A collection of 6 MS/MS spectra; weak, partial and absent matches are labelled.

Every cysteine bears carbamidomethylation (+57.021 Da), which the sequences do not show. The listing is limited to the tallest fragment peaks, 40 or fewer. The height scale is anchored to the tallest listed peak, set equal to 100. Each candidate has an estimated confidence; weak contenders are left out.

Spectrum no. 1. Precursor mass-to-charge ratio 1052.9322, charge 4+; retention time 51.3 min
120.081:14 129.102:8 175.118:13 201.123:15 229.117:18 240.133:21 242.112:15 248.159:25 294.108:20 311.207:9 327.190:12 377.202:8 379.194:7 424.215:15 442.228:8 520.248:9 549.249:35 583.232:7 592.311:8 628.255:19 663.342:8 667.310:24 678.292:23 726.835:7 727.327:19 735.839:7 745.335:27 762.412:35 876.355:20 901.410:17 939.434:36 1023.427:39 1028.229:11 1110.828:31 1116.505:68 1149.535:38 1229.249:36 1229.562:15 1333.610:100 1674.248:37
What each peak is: 248.159: y(2), 377.202: y(3), 549.249: y(5), 678.292: y(6), 229.117: b(2), 745.335: b(7), 129.102: y(1)-H2O, 876.355: y(8)-H3PO4, 1023.427: y(9)-H3PO4, 628.255: b(6)-H2O, 727.327: b(7)-H2O, 201.123: a(2), 520.248: internal PSPTH, 120.081: imm F
Peptide candidates:
1. VESSENVPSPTHPPVVINAADDDEDDDDQFS(ph)EEGDETK (tentative)

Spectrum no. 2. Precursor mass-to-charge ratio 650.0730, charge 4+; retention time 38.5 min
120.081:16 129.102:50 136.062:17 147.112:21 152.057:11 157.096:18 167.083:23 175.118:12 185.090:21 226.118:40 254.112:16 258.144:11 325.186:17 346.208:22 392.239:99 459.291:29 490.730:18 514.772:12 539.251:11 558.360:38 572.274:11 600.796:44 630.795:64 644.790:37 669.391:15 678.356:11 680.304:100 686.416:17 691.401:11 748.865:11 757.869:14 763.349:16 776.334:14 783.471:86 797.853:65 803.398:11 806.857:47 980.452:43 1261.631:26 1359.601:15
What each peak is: 147.112: y(1), 346.208: y(3), 459.291: y(4), 558.360: y(5), 686.416: y(6), 783.471: y(7), 392.239: y(7)^2, 644.790: b(11)^2, 1359.601: b(12), 680.304: b(12)^2, 129.102: y(1)-H2O, 258.144: y(2)-NH3, 669.391: y(6)-NH3, 980.452: b(9)-H3PO4, 490.730: b(9)-H3PO4^2, 539.251: b(10)-H3PO4^2, 1261.631: b(12)-H3PO4, 806.857: b(15)-H2O^2, 157.096: internal PS-CO, 167.083: internal PS-H2O, 185.090: internal PS, 226.118: internal PQ, 325.186: internal PQV
Peptide candidates:
1. TDSQSVRHS(ph)PIAPSSPSPQVLAQK (doubtful)
2. TDS(ph)QSVRHSPIAPSSPSPQVLAQK (doubtful)
3. T(ph)DSQSVRHSPIAPSSPSPQVLAQK (doubtful)
4. TDSQS(ph)VRHSPIAPSSPSPQVLAQK (doubtful)
The doubt is over which residue is modified.

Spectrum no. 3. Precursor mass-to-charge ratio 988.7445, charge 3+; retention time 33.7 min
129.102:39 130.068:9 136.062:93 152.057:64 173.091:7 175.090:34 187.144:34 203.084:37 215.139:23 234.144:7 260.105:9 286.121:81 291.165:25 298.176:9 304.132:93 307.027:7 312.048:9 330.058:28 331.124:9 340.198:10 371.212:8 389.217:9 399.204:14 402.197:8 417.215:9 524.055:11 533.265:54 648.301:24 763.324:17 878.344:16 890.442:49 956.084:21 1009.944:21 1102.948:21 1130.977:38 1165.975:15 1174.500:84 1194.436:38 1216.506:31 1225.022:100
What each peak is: 234.144: y(2), 291.165: y(3), 533.265: y(5), 648.301: y(6), 763.324: y(7), 878.344: y(8), 203.084: b(2), 304.132: b(3), 417.215: b(4), 129.102: y(1)-H2O, 402.197: y(4)-NH3, 1194.436: y(11)-H3PO4, 1009.944: y(18)-H3PO4^2, 286.121: b(3)-H2O, 399.204: b(4)-H2O, 175.090: a(2), 956.084: prec-H3PO4^3, 173.091: internal AT, 187.144: internal TL-CO, 215.139: internal TL, 331.124: internal SGGE, 340.198: internal KPN
Peptide candidates:
1. MATLTSGGEKPNKDLES(ph)CSDDDNQGSK (tentative)
2. MATLTSGGEKPNKDLESCS(ph)DDDNQGSK (tentative)
The doubt is over which residue is modified.

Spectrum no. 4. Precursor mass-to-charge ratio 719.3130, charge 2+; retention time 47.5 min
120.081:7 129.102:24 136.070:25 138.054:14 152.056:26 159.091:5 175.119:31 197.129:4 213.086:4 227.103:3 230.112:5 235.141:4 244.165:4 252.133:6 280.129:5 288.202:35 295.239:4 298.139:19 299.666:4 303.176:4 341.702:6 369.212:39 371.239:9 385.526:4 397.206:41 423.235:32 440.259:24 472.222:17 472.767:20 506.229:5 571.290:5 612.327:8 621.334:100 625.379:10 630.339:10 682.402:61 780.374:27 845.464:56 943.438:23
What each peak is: 175.119: y(1), 288.202: y(2), 298.139: b(3), 397.206: b(4), 371.239: y(3)-H3PO4, 780.374: y(7)-H3PO4, 943.438: y(8)-H3PO4, 472.222: y(8)-H3PO4^2, 571.290: y(10)-H3PO4^2, 280.129: b(3)-H2O, 369.212: a(4)
Peptide candidates:
1. (pyro)-QSVVYGGKS(ph)T(ph)IR (leaning)
2. (pyro)-QSVVY(ph)GGKST(ph)IR (doubtful)
The doubt is over which residue is modified.

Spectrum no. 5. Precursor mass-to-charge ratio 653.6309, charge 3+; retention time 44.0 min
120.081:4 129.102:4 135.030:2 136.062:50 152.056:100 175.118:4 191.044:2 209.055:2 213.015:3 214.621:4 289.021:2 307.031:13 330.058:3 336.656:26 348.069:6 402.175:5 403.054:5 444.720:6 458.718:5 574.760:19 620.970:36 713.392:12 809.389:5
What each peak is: 175.118: y(1), 713.392: y(6), 214.621: b(3)^2, 336.656: b(5)^2, 402.175: b(6)^2, 458.718: b(7)^2, 574.760: b(9)-H3PO4^2, 620.970: prec-H3PO4^3
Peptide candidates:
1. RRDEDMLYS(ph)PELAQR (fairly confident)

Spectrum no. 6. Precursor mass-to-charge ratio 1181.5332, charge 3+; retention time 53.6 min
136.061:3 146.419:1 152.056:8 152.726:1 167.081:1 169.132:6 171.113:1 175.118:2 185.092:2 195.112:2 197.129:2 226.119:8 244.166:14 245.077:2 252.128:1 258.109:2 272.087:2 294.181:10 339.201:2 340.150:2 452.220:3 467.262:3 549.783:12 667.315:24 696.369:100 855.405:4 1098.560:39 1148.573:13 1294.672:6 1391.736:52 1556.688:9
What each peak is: 244.166: y(2), 1098.560: y(9), 549.783: y(9)^2, 1294.672: y(11), 1391.736: y(12), 696.369: y(12)^2, 272.087: b(3)-H3PO4, 167.081: internal PS-H2O, 169.132: internal PV-CO, 171.113: internal VA, 185.092: internal PS, 195.112: internal PP, 197.129: internal PV, 226.119: internal PQ, 258.109: internal QE, 294.181: internal PPV, 339.201: internal PQL, 467.262: internal PQLQ
Peptide candidates:
1. DSS(ph)TSYTETKDPSSGQEVATPPVPQLQVCEPK (doubtful)
2. DSSTS(ph)YTETKDPSSGQEVATPPVPQLQVCEPK (doubtful)
3. DSSTSYTETKDPS(ph)SGQEVATPPVPQLQVCEPK (doubtful)
4. DSSTSYTETKDPSS(ph)GQEVATPPVPQLQVCEPK (doubtful)
The doubt is over which residue is modified.

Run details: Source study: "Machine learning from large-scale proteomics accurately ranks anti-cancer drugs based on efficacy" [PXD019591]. The specimen is from Homo sapiens. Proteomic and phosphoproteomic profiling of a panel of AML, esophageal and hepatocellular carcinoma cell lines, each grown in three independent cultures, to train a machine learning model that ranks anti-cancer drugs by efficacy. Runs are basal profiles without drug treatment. The protease here was trypsin. The instrument in this experiment was Q Exactive Plus.